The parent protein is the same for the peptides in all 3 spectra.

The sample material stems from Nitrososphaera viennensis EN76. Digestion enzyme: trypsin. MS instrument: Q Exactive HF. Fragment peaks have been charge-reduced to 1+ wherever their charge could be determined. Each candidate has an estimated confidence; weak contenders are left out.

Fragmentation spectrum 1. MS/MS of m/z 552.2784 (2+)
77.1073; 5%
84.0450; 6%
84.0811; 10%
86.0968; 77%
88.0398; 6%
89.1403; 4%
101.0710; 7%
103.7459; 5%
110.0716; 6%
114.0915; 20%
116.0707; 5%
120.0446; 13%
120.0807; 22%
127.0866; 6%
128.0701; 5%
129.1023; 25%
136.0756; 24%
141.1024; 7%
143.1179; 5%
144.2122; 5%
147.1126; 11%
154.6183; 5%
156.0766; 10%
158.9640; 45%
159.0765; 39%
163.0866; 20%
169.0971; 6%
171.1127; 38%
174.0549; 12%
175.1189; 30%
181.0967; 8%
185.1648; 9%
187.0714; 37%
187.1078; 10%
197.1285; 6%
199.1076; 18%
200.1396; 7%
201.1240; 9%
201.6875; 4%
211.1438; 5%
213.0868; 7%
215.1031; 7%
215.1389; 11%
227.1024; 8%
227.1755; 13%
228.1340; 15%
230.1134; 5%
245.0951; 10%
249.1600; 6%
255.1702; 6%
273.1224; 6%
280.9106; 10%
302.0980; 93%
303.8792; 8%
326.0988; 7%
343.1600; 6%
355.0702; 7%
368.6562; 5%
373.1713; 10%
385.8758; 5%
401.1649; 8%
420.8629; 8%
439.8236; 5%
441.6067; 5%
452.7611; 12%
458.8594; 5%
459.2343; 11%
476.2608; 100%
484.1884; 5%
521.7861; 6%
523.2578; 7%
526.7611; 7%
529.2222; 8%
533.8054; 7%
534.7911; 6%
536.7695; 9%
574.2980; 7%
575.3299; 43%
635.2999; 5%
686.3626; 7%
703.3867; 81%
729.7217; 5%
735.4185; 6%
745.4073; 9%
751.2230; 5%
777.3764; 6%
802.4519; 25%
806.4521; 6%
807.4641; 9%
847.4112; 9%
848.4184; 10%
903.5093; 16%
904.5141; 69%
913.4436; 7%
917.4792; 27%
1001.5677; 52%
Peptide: DADVQVPGFR
Match confidence: 0.99
Peaks accounted for:
  175.1189 y1
  476.2608 y4
  575.3299 y5
  703.3867 y6
  802.4519 y7
  917.4792 y8
  187.0714 b2
  302.0980 b3
  401.1649 b4
  529.2222 b5
  459.2343 y4-17
  686.3626 y6-17
  88.0398 a1
  159.0765 a2
  373.1713 a4
  343.1600 internal-DVQ
  84.0450 immonium Q-17
  101.0710 immonium Q
  120.0807 immonium F

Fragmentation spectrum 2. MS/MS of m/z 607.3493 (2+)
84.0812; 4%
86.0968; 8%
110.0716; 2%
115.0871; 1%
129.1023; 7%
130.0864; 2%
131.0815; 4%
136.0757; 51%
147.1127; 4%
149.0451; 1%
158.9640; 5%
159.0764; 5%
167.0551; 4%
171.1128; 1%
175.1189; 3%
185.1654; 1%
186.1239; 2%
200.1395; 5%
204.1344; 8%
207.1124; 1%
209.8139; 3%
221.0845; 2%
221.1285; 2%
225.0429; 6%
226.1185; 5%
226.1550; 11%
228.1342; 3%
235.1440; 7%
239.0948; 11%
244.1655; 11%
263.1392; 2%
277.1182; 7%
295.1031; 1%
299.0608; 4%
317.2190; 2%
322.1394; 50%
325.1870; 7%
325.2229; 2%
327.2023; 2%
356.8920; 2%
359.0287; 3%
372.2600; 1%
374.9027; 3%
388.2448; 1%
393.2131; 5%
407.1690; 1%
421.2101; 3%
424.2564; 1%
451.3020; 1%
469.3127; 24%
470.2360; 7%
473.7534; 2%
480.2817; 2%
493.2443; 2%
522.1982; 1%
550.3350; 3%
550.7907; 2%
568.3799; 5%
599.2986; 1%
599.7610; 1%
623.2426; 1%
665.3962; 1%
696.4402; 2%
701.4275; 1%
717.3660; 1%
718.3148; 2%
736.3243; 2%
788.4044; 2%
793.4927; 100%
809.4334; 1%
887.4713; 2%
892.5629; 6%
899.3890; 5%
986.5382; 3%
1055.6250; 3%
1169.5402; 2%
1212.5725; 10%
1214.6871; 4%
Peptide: SAYVPQVPKPK
Match confidence: 0.99
Peaks accounted for:
  147.1127 y1
  244.1655 y2
  372.2600 y3
  469.3127 y4
  568.3799 y5
  696.4402 y6
  793.4927 y7
  892.5629 y8
  1055.6250 y9
  159.0764 b2
  322.1394 b3
  421.2101 b4
  129.1023 y1-18
  130.0864 y1-17
  226.1550 y2-18
  451.3020 y4-18
  131.0815 a2
  393.2131 a4
  200.1395 internal-QV-28
  226.1185 internal-PQ
  228.1342 internal-QV
  235.1440 internal-YV-28
  263.1392 internal-YV
  325.1870 internal-VPQ
  325.2229 internal-VPK
  424.2564 internal-VPQV
  550.3350 internal-PQVPK
  84.0812 immonium K-17
  136.0757 immonium Y

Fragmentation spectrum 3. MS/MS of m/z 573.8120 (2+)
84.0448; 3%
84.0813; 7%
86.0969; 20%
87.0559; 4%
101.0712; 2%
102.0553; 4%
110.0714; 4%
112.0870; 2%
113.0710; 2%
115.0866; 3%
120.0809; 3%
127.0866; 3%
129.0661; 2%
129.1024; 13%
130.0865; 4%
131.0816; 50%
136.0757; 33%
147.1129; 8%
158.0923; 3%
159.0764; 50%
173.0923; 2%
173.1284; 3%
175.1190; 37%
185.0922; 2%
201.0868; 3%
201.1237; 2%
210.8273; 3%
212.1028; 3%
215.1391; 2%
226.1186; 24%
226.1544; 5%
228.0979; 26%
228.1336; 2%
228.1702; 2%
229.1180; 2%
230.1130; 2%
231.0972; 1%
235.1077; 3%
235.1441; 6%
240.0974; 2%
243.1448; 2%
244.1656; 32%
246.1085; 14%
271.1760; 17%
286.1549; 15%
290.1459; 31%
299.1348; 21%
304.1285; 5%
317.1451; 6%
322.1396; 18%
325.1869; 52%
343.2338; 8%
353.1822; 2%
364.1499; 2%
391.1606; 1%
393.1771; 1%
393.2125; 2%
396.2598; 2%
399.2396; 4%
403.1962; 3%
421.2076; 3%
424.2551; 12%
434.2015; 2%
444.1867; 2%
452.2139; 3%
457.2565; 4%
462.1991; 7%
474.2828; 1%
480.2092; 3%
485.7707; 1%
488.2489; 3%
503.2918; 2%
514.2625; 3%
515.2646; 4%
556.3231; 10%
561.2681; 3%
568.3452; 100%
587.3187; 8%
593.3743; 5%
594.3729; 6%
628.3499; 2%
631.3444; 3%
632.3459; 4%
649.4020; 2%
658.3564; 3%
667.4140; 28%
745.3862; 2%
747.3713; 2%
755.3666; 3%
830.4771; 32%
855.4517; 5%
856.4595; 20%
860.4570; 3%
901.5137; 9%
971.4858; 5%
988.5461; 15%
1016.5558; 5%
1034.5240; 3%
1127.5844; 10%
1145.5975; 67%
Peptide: SASAYVPQVPK
Match confidence: 0.99
Peaks accounted for:
  147.1129 y1
  244.1656 y2
  343.2338 y3
  568.3452 y5
  667.4140 y6
  830.4771 y7
  901.5137 y8
  988.5461 y9
  159.0764 b2
  246.1085 b3
  317.1451 b4
  480.2092 b5
  129.1024 y1-18
  130.0865 y1-17
  226.1544 y2-18
  485.7707 y9-18^2
  228.0979 b3-18
  299.1348 b4-18
  462.1991 b5-18
  561.2681 b6-18
  131.0816 a2
  452.2139 a5
  212.1028 internal-ASA-18
  226.1186 internal-PQ
  228.1336 internal-QV
  230.1130 internal-ASA
  235.1077 internal-AY
  304.1285 internal-SAY-18
  322.1396 internal-SAY
  325.1869 internal-VPQ
  393.1771 internal-ASAY
  421.2076 internal-SAYV
  424.2551 internal-VPQV
  488.2489 internal-YVPQ
  84.0448 immonium Q-17
  84.0813 immonium K-17
  101.0712 immonium Q
  136.0757 immonium Y

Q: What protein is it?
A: Protein translocase subunit SecY (secY, A0A060HJD1).

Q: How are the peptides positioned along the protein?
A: SASAYVPQVPK (17-27), SAYVPQVPKPK (19-29), DADVQVPGFR (391-400).

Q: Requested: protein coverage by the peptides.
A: They cover 23 of 477 residues (5%).